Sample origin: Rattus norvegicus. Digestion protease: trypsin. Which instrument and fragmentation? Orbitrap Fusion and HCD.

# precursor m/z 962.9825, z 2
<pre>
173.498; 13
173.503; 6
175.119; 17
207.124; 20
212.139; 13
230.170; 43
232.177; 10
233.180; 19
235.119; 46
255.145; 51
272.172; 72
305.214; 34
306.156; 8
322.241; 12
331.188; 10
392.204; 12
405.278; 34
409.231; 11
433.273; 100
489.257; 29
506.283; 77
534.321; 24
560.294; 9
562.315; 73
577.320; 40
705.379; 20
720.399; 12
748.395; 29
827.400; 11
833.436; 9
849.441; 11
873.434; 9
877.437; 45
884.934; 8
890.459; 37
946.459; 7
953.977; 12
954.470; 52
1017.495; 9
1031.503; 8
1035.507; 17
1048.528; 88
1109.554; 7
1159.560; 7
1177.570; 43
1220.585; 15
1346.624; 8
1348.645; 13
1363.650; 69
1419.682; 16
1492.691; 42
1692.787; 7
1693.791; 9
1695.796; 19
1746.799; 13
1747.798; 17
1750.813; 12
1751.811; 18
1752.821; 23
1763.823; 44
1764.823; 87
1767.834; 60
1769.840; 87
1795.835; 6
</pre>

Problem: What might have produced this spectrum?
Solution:
1. [+304.2071]-QEWESAGQQAPHPR | secure

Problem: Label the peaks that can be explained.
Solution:
433.27	b1
1048.53	y10
506.28	y4
562.32	b2
272.17	y2
1363.65	y12
954.47	precursor-NH3^2
255.15	y2-NH3
235.12	int. PH
877.44	b4
1177.57	y11
1492.69	y13
577.32	y5
890.46	y8
305.21	whole tag
405.28	a1
489.26	y4-NH3
748.40	b3
534.32	a2
207.12	int. PH-CO
705.38	y6
175.12	y1
1035.51	b6
1419.68	b10
1220.59	b8
1348.65	b9
392.20	y3-NH3
953.98	precursor-H2O^2
720.40	a3
827.40	b12^2
409.23	y3
849.44	a4
560.29	y5-NH3
833.44	y7
873.43	y8-NH3
1017.50	b6-H2O
1031.50	y10-NH3
1346.62	y12-NH3
306.16	int. APH
1159.56	y11-H2O
946.46	b5-H2O

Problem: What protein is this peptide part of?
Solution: Drebrin-like protein (Dbnl, Q9JHL4), residues 253 to 266.

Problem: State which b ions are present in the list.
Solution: b1, b2, b3, b4, b6, b8, b9, b10 and b12.